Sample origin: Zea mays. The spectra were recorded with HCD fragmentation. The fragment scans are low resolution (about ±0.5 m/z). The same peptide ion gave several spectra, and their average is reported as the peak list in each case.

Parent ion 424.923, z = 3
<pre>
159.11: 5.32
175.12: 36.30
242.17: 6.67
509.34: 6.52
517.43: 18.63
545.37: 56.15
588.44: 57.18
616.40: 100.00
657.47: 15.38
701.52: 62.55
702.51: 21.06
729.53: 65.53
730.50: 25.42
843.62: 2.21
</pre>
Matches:
  RQLFALLQGAR - 0.90
Modified residues: none
Matched peaks: 616.40 b5 | 729.53 b6 | 545.37 b4 | 175.12 y1 | 730.50 b6 iso1 | 517.43 a4 | 657.47 y6